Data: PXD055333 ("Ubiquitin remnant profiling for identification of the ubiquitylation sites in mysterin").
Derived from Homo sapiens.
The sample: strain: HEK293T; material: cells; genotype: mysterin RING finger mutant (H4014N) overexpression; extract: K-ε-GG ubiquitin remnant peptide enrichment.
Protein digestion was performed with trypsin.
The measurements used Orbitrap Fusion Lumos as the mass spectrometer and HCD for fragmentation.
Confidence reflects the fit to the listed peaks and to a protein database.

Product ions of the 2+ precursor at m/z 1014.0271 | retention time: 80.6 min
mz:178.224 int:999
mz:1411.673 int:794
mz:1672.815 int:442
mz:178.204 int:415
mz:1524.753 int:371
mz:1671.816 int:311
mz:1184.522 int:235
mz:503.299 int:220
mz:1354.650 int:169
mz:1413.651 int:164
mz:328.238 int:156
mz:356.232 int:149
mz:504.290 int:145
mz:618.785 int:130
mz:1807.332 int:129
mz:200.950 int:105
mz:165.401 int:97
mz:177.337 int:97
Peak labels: {"a_2": 328.238, "b_2": 356.232, "b_3": 503.299, "y_12": 1354.650, "y_13": 1411.673, "y_14": 1524.753, "y_15": 1671.816, "y_15 isotope": 1672.815}
Interpretation: K(gg)LFIGGLSFETTDESLR (prob. 90%)
PTMs: a diglycine remnant of ubiquitin on K1
Share of listed intensity explained: 51%
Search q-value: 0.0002
Neutral mass: 2026.040 Da
Residues the ladder does not order: K1-L2, G6-R17